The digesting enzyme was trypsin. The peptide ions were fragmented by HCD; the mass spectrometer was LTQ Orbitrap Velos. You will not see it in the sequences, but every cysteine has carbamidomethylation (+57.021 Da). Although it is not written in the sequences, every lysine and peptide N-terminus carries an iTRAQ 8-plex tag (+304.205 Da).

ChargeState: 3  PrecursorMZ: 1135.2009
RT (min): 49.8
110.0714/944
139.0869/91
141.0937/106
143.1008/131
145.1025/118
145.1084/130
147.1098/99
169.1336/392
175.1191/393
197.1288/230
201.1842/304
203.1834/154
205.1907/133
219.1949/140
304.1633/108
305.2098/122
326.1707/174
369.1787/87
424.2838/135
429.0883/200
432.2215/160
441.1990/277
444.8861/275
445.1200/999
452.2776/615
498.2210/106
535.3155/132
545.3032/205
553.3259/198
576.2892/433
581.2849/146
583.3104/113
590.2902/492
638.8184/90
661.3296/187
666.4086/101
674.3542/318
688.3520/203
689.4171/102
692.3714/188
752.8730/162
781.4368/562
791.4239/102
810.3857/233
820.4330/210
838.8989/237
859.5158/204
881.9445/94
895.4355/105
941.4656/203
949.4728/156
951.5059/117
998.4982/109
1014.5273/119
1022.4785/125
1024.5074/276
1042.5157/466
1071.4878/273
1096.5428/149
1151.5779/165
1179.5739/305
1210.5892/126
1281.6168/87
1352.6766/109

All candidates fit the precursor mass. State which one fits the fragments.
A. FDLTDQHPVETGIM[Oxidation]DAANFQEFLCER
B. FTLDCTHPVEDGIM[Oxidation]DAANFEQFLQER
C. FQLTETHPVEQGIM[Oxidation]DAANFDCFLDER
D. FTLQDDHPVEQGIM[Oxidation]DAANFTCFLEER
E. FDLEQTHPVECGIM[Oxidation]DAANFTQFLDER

The answer is B, FTLDCTHPVEDGIM[Oxidation]DAANFEQFLQER.

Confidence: high
Peak labels: 110.0714 immonium H | 169.1336 PV-CO internal | 175.1191 y1 | 197.1288 PV internal | 304.1633 y2 | 305.2098 whole tag | 326.1707 PVE internal | 424.2838 a1 | 432.2215 y3 | 441.1990 PVED internal | 452.2776 b1 | 498.2210 PVEDG internal | 535.3155 b2-H2O | 545.3032 y4 | 553.3259 b2 | 581.2849 b7-H2O^2+ | 590.2902 b7^2+ | 638.8184 b8^2+ | 666.4086 b3 | 674.3542 y5-H2O | 688.3520 b9^2+ | 692.3714 y5 | 752.8730 b10^2+ | 781.4368 b4 | 810.3857 b11^2+ | 820.4330 y6 | 838.8989 b12^2+ | 895.4355 b13^2+ | 941.4656 b5 | 949.4728 y7 | 1014.5273 a6 | 1024.5074 b6-H2O | 1042.5157 b6 | 1096.5428 y8 | 1151.5779 a7 | 1179.5739 b7 | 1210.5892 y9 | 1281.6168 y10 | 1352.6766 y11